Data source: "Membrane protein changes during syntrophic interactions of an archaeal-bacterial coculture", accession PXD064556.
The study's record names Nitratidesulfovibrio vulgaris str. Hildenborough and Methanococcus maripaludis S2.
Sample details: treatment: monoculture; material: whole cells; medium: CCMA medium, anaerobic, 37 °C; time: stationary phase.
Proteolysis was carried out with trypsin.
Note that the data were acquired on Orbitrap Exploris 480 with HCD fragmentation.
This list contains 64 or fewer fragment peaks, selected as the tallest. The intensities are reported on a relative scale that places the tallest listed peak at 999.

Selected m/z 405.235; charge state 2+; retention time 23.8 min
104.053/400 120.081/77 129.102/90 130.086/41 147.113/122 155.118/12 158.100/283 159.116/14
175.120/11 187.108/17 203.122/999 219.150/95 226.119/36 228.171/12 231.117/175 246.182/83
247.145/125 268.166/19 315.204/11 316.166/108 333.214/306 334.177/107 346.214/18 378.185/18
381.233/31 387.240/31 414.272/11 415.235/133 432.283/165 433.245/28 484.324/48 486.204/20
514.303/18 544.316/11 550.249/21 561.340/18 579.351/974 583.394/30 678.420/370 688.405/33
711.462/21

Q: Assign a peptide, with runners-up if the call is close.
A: MVFVSVK (confident)

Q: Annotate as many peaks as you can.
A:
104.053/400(Imm-M) 120.081/77(Imm-F) 129.102/90(y1-H2O+) 130.086/41(y1-NH3+) 147.113/122(y1+) 155.118/12(none) 158.100/283(none) 159.116/14(none)
175.120/11(none) 187.108/17(VS internal) 203.122/999(a2+) 219.150/95(VF-CO internal) 226.119/36(none) 228.171/12(y2-H2O+) 231.117/175(b2+) 246.182/83(y2+)
247.145/125(VF internal) 268.166/19(none) 315.204/11(y3-H2O+) 316.166/108(FVS-H2O internal) 333.214/306(y3+) 334.177/107(FVS internal) 346.214/18(VFV internal) 378.185/18(b3+)
381.233/31(none) 387.240/31(none) 414.272/11(y4-H2O+) 415.235/133(none) 432.283/165(y4+) 433.245/28(VFVS internal) 484.324/48(none) 486.204/20(none)
514.303/18(none) 544.316/11(none) 550.249/21(none) 561.340/18(y5-H2O+) 579.351/974(y5+) 583.394/30(none) 678.420/370(y6+) 688.405/33(none)
711.462/21(none)

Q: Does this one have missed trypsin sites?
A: Missed sites: 0.

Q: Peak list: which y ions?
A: y1, y2, y3, y4, y5 and y6.

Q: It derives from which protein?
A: Large ribosomal subunit protein uL14 (rpl14, Q6LXE3, Methanococcus maripaludis), residues 52 to 58.

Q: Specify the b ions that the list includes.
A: b2 and b3.